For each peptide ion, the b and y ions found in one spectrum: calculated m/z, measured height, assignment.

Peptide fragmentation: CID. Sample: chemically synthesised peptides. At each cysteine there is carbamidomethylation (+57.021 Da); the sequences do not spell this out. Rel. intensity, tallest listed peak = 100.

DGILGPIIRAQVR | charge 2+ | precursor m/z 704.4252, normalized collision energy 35
646.912 = 100 y12++
935.567 = 6 b9
286.140 = 2 b3
468.287 = 2 b9++
473.283 = 2 y4
505.317 = 2 y9++
553.298 = 2 b6
561.859 = 2 y10++
1233.731 = 2 b12
476.806 = 1 y8++
629.384 = 1 y5

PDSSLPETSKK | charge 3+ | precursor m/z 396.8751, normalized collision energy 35
345.195 = 100 y6++
500.235 = 39 b5
463.287 = 33 y4
488.769 = 31 y9++
689.383 = 20 y6
387.151 = 16 b4
546.283 = 16 y10++
592.330 = 16 y5
300.119 = 14 b3
213.087 = 10 b2
232.147 = 8 y4++
362.240 = 7 y3
445.253 = 5 y8++
147.113 = 4 y1
521.756 = 3 b10++
726.330 = 3 b7
401.737 = 2 y7++
275.208 = 1 y2

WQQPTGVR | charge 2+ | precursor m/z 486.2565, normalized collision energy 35
657.368 = 100 y6
529.309 = 61 y5
315.145 = 49 b2
443.204 = 24 b3
175.119 = 3 y1
331.209 = 3 y3
785.426 = 3 y7
797.394 = 3 b7
393.217 = 2 y7++
641.304 = 2 b5
432.257 = 1 y4

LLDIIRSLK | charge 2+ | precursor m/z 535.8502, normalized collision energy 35
844.525 = 100 y7
479.308 = 47 y8++
616.414 = 47 y5
924.588 = 45 b8
422.766 = 44 y7++
342.202 = 39 b3
729.498 = 34 y6
503.330 = 26 y4
365.253 = 24 y6++
227.175 = 21 b2
455.286 = 19 b4
811.504 = 15 b7
724.472 = 10 b6
347.229 = 8 y3
462.797 = 6 b8++
260.197 = 5 y2
568.370 = 5 b5
957.609 = 5 y8
406.255 = 3 b7++
362.739 = 2 b6++

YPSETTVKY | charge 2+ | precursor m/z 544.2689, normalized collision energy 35
462.737 = 100 y8++
827.415 = 47 y7
778.362 = 24 b7
261.123 = 19 b2
906.457 = 19 b8
924.467 = 19 y8
310.176 = 15 y2
611.340 = 12 y5
453.732 = 10 b8++
182.081 = 9 y1
740.383 = 6 y6
477.198 = 5 b4
510.292 = 4 y4
409.245 = 3 y3
348.155 = 2 b3
414.211 = 2 y7++
578.246 = 2 b5
679.293 = 2 b6

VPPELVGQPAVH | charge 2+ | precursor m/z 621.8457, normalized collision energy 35
572.311 = 100 y11++
1046.563 = 42 y10
523.785 = 26 y10++
820.456 = 16 b8
423.224 = 14 b4
608.315 = 12 y6
635.376 = 12 b6
536.308 = 10 b5
707.383 = 10 y7
1087.615 = 7 b11
988.546 = 4 b10
197.128 = 3 b2
692.398 = 3 b7
949.510 = 2 y9
255.145 = 1 y2
551.294 = 1 y5

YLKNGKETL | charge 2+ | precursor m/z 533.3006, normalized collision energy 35
467.753 = 100 b8++
395.227 = 91 y7++
789.446 = 91 y7
661.352 = 61 y6
451.769 = 30 y8++
277.155 = 23 b2
704.409 = 17 b6
233.150 = 15 y2
547.309 = 15 y5
519.293 = 14 b4
833.452 = 12 b7
490.287 = 7 y4
405.250 = 5 b3
902.531 = 5 y8
362.192 = 4 y3
576.314 = 3 b5
934.499 = 3 b8
352.708 = 2 b6++

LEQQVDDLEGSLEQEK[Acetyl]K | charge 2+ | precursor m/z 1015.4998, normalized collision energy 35
960.500 = 100 y8
1432.680 = 59 y12
1089.542 = 43 y9
1070.500 = 35 b9
703.362 = 27 y5
1317.653 = 25 y11
816.446 = 23 y6
894.437 = 22 y15++
941.457 = 22 b8
1202.626 = 21 y10
1531.749 = 21 y13
903.478 = 20 y7
598.320 = 17 b5
828.373 = 16 b7
942.447 = 15 b16++
574.320 = 14 y4
1456.680 = 13 b13
713.346 = 10 b6
1214.554 = 9 b11
1327.638 = 9 b12
446.261 = 8 y3
1127.521 = 8 b10
1584.739 = 8 b14
1659.807 = 8 y14
499.251 = 6 b4
1883.887 = 6 b16
317.218 = 5 y2
1713.781 = 5 b15
371.193 = 4 b3
830.407 = 4 y14++
958.958 = 2 y16++
716.844 = 1 y12++

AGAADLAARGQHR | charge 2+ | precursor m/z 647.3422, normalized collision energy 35
454.762 = 100 y8++
1119.565 = 39 b12
497.258 = 14 y4
560.286 = 8 b12++
797.426 = 8 b9
982.506 = 8 b11
583.313 = 7 y11++
512.276 = 6 y9++
641.325 = 4 b8
398.220 = 3 y7++
499.251 = 3 b6
570.288 = 3 b7
611.824 = 3 y12++
312.178 = 2 y2
386.167 = 2 b5
440.236 = 2 y3
547.794 = 2 y10++
854.448 = 2 b10
271.140 = 1 b4

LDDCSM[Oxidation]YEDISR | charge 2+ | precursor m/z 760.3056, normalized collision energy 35
646.250 = 100 y10++
1016.435 = 92 y8
782.368 = 90 y6
490.262 = 67 y4
619.305 = 64 y5
738.243 = 57 b6
929.403 = 40 y7
375.235 = 35 y3
262.151 = 34 y2
1258.460 = 30 b10
588.737 = 29 y9++
1145.376 = 29 b9
703.764 = 26 y11++
1030.349 = 26 b8
1176.466 = 23 y9
1291.493 = 22 y10
504.176 = 18 b4
901.307 = 17 b7
344.145 = 15 b3
591.208 = 13 b5
1345.492 = 9 b11
1406.520 = 7 y11
229.118 = 5 b2
508.721 = 3 y8++

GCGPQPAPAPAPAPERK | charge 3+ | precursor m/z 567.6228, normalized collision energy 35
601.338 = 100 y12++
742.404 = 86 y15++
713.894 = 35 y14++
517.293 = 15 y10++
697.399 = 15 y6
349.203 = 14 y6++
433.248 = 13 y8++
500.192 = 11 b5
529.309 = 7 y4
836.372 = 7 b9
218.059 = 5 b2
1004.462 = 5 b11
552.812 = 4 y11++
668.282 = 4 b7
275.081 = 3 b3
865.489 = 3 y8
303.214 = 2 y2
665.367 = 2 y13++
265.158 = 1 y4++
597.245 = 1 b6
600.346 = 1 y5
1033.579 = 1 y10

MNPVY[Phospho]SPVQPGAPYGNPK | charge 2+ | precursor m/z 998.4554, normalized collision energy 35
900.457 = 100 y9
875.914 = 68 y16++
1096.453 = 42 b9
1311.669 = 35 y13
1224.637 = 27 y12
968.395 = 18 b8
675.346 = 16 y6
685.242 = 14 b5
1028.516 = 14 y10
1321.565 = 12 b12
772.274 = 11 b6
1554.699 = 8 y14
932.935 = 4 y17++
746.383 = 3 y7
803.405 = 3 y8
1752.745 = 3 b16
415.230 = 2 y4
442.212 = 2 b4
827.387 = 2 y15++
1193.506 = 2 b10
1250.528 = 2 b11
1750.820 = 2 y16
777.853 = 1 y14++
869.326 = 1 b7
1127.584 = 1 y11
1581.681 = 1 b14